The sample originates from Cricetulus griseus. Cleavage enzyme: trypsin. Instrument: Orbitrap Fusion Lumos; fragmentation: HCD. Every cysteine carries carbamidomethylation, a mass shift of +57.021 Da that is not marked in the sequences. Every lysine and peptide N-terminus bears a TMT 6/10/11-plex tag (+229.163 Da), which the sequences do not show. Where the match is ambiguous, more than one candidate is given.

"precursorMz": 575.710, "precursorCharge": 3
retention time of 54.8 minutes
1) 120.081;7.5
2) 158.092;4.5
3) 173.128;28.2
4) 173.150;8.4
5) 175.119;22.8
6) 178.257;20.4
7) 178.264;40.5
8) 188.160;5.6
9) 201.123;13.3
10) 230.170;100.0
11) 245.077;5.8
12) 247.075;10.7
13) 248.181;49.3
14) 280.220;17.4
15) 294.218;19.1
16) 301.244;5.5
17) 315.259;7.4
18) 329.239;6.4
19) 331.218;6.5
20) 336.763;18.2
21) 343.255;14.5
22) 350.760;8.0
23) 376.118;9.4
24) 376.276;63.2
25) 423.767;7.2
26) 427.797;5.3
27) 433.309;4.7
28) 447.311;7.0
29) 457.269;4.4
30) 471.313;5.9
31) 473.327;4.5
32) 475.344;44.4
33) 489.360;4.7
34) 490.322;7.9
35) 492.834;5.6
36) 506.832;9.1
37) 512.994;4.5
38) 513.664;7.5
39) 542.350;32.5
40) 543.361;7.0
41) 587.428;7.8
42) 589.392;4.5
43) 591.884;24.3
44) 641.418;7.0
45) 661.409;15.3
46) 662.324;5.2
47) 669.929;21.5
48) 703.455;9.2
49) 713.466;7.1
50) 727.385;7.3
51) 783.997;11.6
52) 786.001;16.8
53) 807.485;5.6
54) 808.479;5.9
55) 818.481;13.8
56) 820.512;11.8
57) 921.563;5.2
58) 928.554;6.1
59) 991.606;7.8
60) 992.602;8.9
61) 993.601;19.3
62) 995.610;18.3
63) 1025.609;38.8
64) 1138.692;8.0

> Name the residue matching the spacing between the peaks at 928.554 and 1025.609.
Measured gap 97.055 versus residue mass 97.053: a match to proline (P).

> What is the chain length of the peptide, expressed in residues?
13 residues in total.

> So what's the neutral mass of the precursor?
Multiplying (m/z − 1.00728) by 3 gives a neutral mass of 1724.108 Da.

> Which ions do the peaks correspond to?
{"175.12": "y(1)+", "543.36": "y(5)+", "713.47": "y(7)+", "928.55": "y(10)+", "1025.61": "y(11)+", "1138.69": "y(12)+", "587.43": "b(1)+", "294.22": "b(1)++", "350.76": "b(2)++", "427.80": "b(4)++", "471.31": "b(5)++", "506.83": "b(6)++", "542.35": "b(7)++", "591.88": "b(8)++", "641.42": "b(9)++", "669.93": "b(10)++", "158.09": "y(1)-NH3+", "230.17": "intact tag"}

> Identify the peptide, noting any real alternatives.
KLPGSAAVVGVIR
Assignment confidence: high, 99%